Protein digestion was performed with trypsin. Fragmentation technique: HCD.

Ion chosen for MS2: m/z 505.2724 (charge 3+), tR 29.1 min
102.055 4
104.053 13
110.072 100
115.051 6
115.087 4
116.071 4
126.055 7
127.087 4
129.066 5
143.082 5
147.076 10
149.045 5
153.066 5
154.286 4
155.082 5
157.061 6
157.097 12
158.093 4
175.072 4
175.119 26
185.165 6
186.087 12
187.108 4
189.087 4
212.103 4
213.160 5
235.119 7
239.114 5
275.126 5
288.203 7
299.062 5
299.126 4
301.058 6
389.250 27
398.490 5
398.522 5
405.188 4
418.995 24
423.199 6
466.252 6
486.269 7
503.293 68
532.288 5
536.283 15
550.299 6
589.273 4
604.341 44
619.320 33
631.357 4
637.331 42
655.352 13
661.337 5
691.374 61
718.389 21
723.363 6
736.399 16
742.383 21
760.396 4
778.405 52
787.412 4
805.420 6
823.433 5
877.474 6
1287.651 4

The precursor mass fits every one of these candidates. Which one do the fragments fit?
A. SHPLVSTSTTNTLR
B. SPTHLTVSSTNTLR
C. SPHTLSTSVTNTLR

B, sequence SPTHLTVSSTNTLR. Matched b and y ions stand at 5 for A, 14 for B and 8 for C.

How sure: 99%
Peak labels: [(110.072, "imm. H"), (147.076, "internal-SS-28"), (157.061, "internal-SS-18"), (157.097, "a2"), (158.093, "y1-17"), (175.072, "internal-SS"), (175.119, "y1"), (187.108, "internal-VS"), (189.087, "internal-ST"), (212.103, "b4^2+"), (239.114, "internal-TH"), (288.203, "y2"), (389.250, "y3"), (405.188, "b4-18"), (423.199, "b4"), (486.269, "y4-17"), (503.293, "y4"), (536.283, "b5"), (550.299, "internal-PTHLT"), (604.341, "y5"), (619.320, "b6-18"), (637.331, "b6"), (661.337, "b13-18^2+"), (691.374, "y6"), (718.389, "b7-18"), (736.399, "b7"), (760.396, "y7-18"), (778.405, "y7"), (805.420, "b8-18"), (823.433, "b8"), (877.474, "y8")]